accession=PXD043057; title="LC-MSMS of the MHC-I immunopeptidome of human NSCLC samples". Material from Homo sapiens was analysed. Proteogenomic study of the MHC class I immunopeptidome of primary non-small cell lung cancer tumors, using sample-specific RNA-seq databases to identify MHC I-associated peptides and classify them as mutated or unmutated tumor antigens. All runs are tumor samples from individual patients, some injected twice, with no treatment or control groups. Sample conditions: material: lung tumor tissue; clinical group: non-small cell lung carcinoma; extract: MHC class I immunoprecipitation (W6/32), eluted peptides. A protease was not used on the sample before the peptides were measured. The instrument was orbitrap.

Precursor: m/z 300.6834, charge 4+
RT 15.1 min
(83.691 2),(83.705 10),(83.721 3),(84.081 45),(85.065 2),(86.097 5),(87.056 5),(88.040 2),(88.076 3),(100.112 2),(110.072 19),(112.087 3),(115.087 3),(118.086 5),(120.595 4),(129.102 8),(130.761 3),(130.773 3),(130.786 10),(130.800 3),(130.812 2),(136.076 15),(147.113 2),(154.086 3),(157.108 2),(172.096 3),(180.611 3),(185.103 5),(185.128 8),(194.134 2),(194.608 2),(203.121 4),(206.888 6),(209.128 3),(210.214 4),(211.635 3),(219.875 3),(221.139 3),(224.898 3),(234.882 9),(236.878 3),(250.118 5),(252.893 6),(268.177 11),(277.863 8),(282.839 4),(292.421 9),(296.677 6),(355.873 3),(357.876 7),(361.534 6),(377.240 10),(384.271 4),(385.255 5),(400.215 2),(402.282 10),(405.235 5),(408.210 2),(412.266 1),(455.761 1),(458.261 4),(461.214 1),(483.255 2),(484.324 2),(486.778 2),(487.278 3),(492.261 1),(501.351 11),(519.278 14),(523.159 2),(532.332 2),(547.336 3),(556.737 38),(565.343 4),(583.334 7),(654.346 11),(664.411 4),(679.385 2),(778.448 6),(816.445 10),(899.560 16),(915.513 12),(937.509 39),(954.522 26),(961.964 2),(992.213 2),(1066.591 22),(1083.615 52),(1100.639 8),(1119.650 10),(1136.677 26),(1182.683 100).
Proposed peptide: KRHNYVRKV 99%
Formula: C53H90N20O12; Precursor mass error: -0.2 ppm; Matched intensity: 30%; Cleavages seen: 7 of 8; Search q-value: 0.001; From protein: Eukaryotic peptide chain release factor subunit 1 (ETF1, P62495); Position in protein: 197-205; Precursor neutral mass: 1198.704 Da
Fragment matches: 84.081: imm(K-NH3); 87.056: imm(N); 110.072: imm(H); 112.087: imm(R-NH3); 118.086: y1; 136.076: imm(Y); 203.121: b3-NH3²⁺; 211.635: b3²⁺; 268.177: b2-NH3; 357.876: y8³⁺; 384.271: y3-H2O; 385.255: y3-NH3; 402.282: y3; 405.235: b3-NH3; 408.210: int. RHN; 458.261: y7²⁺; 484.324: y4-NH3; 501.351: y4; 519.278: b4-NH3; 547.336: int. YVRK; 664.411: y5; 778.448: y6; 915.513: y7; 937.509: b7-NH3